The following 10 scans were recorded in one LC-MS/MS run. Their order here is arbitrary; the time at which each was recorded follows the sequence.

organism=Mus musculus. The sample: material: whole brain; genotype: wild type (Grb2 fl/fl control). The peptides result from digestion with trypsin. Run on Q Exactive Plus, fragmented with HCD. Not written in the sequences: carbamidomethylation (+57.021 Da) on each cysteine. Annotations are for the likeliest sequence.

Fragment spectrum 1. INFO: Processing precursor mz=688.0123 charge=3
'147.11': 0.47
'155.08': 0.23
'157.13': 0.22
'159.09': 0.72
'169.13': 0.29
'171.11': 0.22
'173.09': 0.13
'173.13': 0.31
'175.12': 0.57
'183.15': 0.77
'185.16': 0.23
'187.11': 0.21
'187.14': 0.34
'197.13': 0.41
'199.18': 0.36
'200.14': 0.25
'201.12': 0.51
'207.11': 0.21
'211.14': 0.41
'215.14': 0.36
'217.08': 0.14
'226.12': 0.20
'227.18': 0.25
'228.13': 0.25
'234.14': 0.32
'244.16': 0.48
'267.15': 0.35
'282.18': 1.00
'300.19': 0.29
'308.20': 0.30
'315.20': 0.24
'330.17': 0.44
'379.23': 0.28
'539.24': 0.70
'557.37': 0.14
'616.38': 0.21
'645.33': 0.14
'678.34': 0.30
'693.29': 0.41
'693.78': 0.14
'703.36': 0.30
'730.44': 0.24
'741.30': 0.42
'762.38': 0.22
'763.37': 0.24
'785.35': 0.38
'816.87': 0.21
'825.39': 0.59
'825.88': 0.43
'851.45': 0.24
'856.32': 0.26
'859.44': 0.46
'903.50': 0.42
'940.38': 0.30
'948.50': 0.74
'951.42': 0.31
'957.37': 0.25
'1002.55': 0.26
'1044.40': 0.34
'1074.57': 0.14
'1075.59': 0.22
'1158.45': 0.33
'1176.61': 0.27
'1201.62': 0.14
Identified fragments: y1 +R 175.12; y4 +GFC 539.24; y6 +SD 741.30; y7 +D 856.32; y8 +T 957.37; y9 +S 1044.40; y10 +N 1158.45; y15++ 825.39; b2 +VS 187.11; b3 +I 300.19; y15-NH3++ 816.87; b3-H2O 282.18; IPP internal 308.20; PPIA internal 379.23
Hits:
* VSIIPPIALNSTDSDGFCR | confident
Elution time: 133.0 minutes

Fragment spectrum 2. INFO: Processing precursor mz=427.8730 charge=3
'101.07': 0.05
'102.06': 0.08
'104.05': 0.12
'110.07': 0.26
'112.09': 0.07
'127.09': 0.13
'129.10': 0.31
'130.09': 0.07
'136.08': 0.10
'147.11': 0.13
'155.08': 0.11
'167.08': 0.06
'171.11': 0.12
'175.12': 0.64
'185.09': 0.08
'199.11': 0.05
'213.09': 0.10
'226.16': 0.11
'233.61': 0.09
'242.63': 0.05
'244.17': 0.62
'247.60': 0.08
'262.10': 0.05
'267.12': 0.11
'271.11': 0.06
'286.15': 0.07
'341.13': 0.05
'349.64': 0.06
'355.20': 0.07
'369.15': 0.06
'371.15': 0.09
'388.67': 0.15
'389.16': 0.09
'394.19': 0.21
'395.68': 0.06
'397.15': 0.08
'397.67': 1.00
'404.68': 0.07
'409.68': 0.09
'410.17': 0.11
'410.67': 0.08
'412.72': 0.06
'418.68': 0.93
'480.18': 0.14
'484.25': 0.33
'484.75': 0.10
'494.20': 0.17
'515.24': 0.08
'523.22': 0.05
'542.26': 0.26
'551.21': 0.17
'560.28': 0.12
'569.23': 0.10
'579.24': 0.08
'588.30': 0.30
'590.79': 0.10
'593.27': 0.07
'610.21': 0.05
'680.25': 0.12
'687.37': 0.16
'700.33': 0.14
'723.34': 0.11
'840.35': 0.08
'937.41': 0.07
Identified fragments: y1 +K 147.11; y2 +P 244.17; y5 +SQE 588.30; y6 +V 687.37; y7++ +H 412.72; y9++ +SG 484.75; y10++ +D 542.26; y11++ +P 590.79; y11+++ 394.19; b2 +TP 199.11; y1-H2O 129.10; y1-NH3 130.09; y2-H2O 226.16; y3-H2O 355.20; a2 171.11; DSGH internal 397.15; PDSGH internal 494.20; PDSGHV internal 593.27; Imm-Q 101.07; Imm-E 102.06; Imm-H 110.07
Hits:
* TPDSGHVSQEPK | confident
Elution time: 16.3 minutes

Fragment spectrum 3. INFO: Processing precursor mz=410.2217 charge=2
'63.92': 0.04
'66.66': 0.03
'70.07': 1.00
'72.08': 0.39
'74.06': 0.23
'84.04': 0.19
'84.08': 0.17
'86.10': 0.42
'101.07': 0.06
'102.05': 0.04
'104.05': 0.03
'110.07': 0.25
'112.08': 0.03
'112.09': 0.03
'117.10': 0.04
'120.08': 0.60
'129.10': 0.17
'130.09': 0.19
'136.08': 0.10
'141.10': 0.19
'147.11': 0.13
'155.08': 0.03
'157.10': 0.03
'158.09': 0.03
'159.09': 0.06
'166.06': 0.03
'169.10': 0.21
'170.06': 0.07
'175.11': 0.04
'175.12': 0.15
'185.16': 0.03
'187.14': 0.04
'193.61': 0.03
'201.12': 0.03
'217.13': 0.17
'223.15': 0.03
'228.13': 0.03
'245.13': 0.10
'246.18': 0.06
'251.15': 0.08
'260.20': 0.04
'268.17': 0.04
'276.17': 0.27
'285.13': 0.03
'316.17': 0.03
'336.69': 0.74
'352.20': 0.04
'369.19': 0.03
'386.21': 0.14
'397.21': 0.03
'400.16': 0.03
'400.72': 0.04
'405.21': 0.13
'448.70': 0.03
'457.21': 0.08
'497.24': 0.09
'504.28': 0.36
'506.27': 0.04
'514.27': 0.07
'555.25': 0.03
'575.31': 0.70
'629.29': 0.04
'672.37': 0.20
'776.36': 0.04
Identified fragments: y1 +R 175.12; y2 +T 276.17; y3 +E 405.21; y4 +V 504.28; y5 +A 575.31; y6 +P 672.37; y6++ 336.69; b2 +FP 245.13; b3 +A 316.17; y1-NH3 158.09; a2 217.13; PA-CO internal 141.10; PA internal 169.10; PAV internal 268.17; PAVE internal 397.21; Imm-P 70.07; Imm-V 72.08; Imm-T 74.06; Imm-E-H2O 84.04; Imm-E 102.05; Imm-R-NH3 112.09; Imm-F 120.08
Hits:
* FPAVETR | confident
Elution time: 40.2 minutes

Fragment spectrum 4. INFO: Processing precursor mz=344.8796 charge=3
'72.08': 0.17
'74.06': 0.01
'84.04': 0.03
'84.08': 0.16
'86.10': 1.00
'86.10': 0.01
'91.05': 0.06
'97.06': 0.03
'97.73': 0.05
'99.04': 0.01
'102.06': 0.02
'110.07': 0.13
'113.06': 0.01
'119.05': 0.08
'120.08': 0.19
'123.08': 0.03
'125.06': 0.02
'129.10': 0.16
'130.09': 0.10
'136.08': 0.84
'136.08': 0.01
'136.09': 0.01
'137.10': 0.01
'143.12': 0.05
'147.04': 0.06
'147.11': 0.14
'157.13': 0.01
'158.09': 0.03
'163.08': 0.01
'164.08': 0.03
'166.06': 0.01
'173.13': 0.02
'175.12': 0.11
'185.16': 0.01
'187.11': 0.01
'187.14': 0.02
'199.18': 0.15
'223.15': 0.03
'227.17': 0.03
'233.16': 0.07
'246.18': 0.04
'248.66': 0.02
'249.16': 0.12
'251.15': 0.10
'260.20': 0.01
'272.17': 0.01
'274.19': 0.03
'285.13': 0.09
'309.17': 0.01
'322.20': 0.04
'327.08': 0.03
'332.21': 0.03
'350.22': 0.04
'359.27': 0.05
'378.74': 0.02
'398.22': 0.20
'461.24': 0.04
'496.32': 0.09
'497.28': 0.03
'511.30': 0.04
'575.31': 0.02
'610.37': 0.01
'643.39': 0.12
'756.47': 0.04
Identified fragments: y1 +K 147.11; y1++ 74.06; y2 +V 246.18; y3 +L 359.27; y4 +H 496.32; y4++ 248.66; y5 +F 643.39; y5++ 322.20; y6 +L 756.47; y6++ 378.74; y1-H2O 129.10; y1-NH3 130.09; a2 249.16; LL-CO internal 199.18; HL-CO internal 223.15; LL internal 227.17; HL internal 251.15; FH internal 285.13; HLV internal 350.22; LFH internal 398.22; FHLV internal 497.28; LLFH internal 511.30; Imm-V 72.08; Imm-K-NH3 84.08; Imm-L/I 86.10; Imm-H 110.07; Imm-F 120.08; Imm-Y 136.08
Hits:
* YLLFHLVK | confident
Elution time: 108.1 minutes

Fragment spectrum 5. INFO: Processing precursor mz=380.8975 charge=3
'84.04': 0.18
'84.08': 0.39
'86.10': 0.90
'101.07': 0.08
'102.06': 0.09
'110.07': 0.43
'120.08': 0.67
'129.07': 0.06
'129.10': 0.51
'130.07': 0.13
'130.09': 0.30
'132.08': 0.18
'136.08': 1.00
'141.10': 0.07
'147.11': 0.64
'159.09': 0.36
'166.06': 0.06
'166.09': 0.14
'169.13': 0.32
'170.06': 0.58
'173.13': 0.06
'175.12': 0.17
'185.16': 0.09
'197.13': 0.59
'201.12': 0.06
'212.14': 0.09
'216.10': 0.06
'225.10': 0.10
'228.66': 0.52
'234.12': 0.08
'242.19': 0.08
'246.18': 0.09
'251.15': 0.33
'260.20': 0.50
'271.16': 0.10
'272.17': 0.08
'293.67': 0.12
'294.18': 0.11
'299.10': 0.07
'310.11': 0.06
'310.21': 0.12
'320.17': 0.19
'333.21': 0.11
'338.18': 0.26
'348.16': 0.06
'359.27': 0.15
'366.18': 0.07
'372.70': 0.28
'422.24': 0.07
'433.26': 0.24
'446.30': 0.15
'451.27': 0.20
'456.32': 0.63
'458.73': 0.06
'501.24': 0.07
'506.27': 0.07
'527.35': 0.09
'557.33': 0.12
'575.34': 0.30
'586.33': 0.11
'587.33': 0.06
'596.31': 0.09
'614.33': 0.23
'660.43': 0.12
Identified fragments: y1 +K 147.11; y2 +I 260.20; y3 +V 359.27; y4 +P 456.32; y4++ 228.66; y5 +A 527.35; b2 +LH 251.15; b3 +S 338.18; b4 +L 451.27; b5 +Y 614.33; y1-H2O 129.10; y1-NH3 130.09; y2-H2O 242.19; b3-H2O 320.17; b4-H2O 433.26; b5-H2O 596.31; a5 586.33; PV-CO internal 169.13; SL-CO internal 173.13; PV internal 197.13; SL internal 201.12; HS internal 225.10; PVI internal 310.21; HSLY internal 501.24; Imm-K-NH3 84.08; Imm-L/I 86.10; Imm-H 110.07; Imm-Y 136.08
Hits:
* LHSLYAPVIK | confident
Elution time: 69.6 minutes

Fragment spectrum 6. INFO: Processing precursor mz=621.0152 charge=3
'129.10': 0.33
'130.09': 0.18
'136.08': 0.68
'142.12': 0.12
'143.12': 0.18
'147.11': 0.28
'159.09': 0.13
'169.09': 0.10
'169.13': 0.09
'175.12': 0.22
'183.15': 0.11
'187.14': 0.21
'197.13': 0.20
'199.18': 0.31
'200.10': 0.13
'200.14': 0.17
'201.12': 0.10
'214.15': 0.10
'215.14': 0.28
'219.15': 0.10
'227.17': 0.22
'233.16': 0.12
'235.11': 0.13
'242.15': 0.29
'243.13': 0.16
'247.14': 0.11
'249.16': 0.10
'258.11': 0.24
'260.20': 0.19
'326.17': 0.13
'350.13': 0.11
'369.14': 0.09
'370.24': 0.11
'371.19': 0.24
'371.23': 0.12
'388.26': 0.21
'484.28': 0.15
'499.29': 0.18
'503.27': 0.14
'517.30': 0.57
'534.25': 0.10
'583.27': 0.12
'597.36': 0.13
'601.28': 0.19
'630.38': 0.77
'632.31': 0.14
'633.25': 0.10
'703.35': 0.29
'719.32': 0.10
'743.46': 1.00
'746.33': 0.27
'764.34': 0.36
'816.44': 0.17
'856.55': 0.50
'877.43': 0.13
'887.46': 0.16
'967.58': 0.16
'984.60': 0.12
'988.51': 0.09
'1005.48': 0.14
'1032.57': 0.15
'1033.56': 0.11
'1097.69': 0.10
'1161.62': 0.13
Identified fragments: y1 +K 147.11; y2 +L 260.20; y3 +Q 388.26; y4 +E 517.30; y5 +I 630.38; y6 +L 743.46; y7 +I 856.55; y8 +Q 984.60; y9 +L 1097.69; b2 +LT 215.14; b6 601.28; b7 +Y 764.34; b8 +L 877.43; b9 +Q 1005.48; y1-H2O 129.10; y1-NH3 130.09; y3-H2O 370.24; y3-NH3 371.23; y4-H2O 499.29; y8-NH3 967.58; b2-H2O 197.13; b3-H2O 326.17; b6-H2O 583.27; b7-H2O 746.33; a2 187.14; IL-CO internal 199.18; LQ-CO internal 214.15; IL internal 227.17; AY internal 235.11; LQ internal 242.15; IE internal 243.13; EQ internal 258.11; DAY internal 350.13; IEQ internal 371.19; LIEQ internal 484.28; Imm-Y 136.08
Hits:
* LTEADAYLQILIEQLK | confident
Elution time: 162.2 minutes

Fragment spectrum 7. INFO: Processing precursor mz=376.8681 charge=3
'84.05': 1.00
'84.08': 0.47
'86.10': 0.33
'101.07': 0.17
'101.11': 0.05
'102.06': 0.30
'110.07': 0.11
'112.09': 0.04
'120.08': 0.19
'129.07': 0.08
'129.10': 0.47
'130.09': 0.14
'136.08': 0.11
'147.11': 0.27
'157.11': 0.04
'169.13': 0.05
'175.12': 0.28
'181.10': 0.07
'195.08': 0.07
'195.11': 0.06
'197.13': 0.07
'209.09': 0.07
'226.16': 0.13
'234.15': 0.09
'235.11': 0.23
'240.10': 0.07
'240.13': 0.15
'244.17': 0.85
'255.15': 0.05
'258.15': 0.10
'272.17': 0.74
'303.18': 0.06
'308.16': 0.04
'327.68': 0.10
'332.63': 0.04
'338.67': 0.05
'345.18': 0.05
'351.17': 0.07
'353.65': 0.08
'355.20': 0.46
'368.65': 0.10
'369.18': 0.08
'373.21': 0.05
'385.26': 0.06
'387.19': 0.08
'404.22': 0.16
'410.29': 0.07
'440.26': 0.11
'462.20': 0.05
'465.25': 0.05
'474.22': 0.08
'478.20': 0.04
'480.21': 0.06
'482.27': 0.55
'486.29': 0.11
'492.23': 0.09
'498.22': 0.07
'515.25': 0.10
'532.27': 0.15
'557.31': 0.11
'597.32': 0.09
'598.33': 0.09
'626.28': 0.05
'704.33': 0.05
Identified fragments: y1 +K 147.11; y2 +P 244.17; y3 +E 373.21; y4 +L 486.29; b2 +KE 258.15; b3 +E 387.19; b4 +Q 515.25; y1-H2O 129.10; y1-NH3 130.09; y2-H2O 226.16; y3-H2O 355.20; y5-NH3 597.32; b2-H2O 240.13; b3-H2O 369.18; b4-NH3 498.22; b5-NH3 626.28; a1 101.11; Imm-E-H2O 84.05; Imm-K-NH3 84.08; Imm-L/I 86.10; Imm-Q 101.07; Imm-E 102.06
Hits:
* KEEQQLEPK | confident
Elution time: 17.6 minutes

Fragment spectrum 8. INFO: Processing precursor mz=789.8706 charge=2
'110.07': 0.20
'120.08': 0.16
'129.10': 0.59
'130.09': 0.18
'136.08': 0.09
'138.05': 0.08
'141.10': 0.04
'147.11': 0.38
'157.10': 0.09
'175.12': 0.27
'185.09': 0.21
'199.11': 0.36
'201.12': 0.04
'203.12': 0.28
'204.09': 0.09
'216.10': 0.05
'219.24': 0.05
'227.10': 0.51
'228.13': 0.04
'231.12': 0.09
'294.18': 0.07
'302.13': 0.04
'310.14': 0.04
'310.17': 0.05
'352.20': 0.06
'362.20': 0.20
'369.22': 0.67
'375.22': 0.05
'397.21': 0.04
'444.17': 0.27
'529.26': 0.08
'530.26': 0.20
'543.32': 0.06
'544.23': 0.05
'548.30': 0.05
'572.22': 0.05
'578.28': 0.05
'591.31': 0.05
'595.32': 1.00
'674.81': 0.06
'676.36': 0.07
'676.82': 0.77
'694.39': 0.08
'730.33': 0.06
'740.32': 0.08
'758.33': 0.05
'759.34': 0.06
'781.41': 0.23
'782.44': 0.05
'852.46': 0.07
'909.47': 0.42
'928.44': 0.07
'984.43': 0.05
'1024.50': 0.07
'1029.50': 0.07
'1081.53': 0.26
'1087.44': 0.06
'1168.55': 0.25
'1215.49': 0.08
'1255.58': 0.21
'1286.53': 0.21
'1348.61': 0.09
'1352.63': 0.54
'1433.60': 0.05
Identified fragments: y1 +R 175.12; y3 +PP 369.22; y5 +PE 595.32; y6 +V 694.39; y8 +AS 852.46; y9 +G 909.47; y10 +D 1024.50; y11 +G 1081.53; y12 +S 1168.55; y13 +S 1255.58; y14 +P 1352.63; y14++ 676.82; b2 +PE 227.10; b11 984.43; y3-NH3 352.20; a2 199.11; PS-CO internal 157.10; PS internal 185.09; GAS internal 216.10; PSSGD internal 444.17
Hits:
* PEPSSGDGASVPEPPR | fairly confident
Probable second peptide in the scan: MVGDFTHDQSVSQK (2+), giving y1 147.11; b2 231.12; y3 362.20; y5 548.30; y6 676.36; y8 928.44; y9 1029.50; y12 1348.61
Elution time: 42.3 minutes

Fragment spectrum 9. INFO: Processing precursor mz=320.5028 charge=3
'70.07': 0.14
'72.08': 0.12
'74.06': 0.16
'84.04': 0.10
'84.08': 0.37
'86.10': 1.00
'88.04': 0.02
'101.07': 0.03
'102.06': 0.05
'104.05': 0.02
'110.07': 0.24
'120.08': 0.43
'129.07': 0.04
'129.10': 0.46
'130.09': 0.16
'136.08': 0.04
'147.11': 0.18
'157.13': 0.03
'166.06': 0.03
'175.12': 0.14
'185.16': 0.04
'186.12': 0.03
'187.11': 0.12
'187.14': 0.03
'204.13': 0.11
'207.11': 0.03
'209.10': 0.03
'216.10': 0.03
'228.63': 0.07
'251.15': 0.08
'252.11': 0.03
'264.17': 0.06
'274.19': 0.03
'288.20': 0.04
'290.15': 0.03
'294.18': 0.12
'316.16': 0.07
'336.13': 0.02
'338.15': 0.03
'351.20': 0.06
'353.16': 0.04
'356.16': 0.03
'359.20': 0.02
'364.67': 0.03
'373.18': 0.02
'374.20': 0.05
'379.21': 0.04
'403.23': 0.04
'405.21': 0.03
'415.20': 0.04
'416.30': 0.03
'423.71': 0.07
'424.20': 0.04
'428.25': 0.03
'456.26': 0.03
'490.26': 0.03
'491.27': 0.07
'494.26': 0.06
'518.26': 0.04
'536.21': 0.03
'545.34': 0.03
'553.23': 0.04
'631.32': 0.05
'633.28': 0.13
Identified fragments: y1 +K 147.11; y1++ 74.06; y2 +F 294.18; y4 +AE 494.26; y5 +H 631.32; y5++ 316.16; y6++ +N 373.18; y7++ +T 423.71; y1-H2O 129.10; y1-NH3 130.09; y3-H2O 405.21; y6-NH3++ 364.67; y7-NH3++ 415.20; a2 187.14; HA internal 209.10; TN internal 216.10; NH internal 252.11; HAE internal 338.15; TNH internal 353.16; Imm-E-H2O 84.04; Imm-K-NH3 84.08; Imm-L/I 86.10; Imm-E 102.06; Imm-H 110.07; Imm-F 120.08
Hits:
* LTNHAEFK | confident
Elution time: 20.1 minutes

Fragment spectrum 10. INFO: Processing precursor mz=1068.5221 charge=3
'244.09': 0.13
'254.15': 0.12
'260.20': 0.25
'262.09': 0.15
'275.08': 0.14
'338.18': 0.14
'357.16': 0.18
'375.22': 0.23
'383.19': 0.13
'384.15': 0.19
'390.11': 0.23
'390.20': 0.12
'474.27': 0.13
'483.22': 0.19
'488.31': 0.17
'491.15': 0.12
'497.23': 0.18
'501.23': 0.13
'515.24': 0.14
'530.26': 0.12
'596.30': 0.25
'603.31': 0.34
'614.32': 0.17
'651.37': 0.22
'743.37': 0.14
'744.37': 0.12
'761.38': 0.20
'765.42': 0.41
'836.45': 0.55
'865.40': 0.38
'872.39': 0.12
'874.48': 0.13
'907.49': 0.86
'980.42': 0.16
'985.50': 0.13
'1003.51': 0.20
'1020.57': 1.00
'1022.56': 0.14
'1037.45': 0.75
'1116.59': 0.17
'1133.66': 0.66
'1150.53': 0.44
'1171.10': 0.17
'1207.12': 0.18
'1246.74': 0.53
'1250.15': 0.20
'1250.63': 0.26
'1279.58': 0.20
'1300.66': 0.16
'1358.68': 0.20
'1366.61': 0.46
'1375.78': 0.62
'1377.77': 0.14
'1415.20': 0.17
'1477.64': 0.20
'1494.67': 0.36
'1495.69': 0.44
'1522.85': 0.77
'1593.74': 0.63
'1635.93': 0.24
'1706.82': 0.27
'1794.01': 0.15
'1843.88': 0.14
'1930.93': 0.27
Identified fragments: y4 474.27; y5 +E 603.31; y7 +FD 865.40; y8 +D 980.42; y9 +G 1037.45; y10 +I 1150.53; y11 +E 1279.58; y12 +S 1366.61; y13 +Q 1494.67; y14 +V 1593.74; y15 +I 1706.82; y16 +H 1843.88; y17 +S 1930.93; y21++ 1171.10; y23++ +SA 1250.15; y24++ +T 1300.66; y26++ +ND 1415.20; y13-NH3 1477.64; b3-H2O 357.16; ISH internal 338.18; CND internal 390.11; TCND internal 491.15
Hits:
* LTCNDTSAALLISHIVQSEIGDFDEALDR | confident
Probable second peptide in the scan: VDQGTLFELILAANYLDIK (2+), giving y2 260.20; y3 375.22; y4 488.31; b5 501.23; b6 614.32; y5 651.37; b7 761.38; y6 765.42; y7 836.45; y8 907.49; b9 1003.51; y9 1020.57; b10 1116.59; y10 1133.66; y11 1246.74; y12 1375.78; y13 1522.85; y14 1635.93; y16 1794.01
Elution time: 167.5 minutes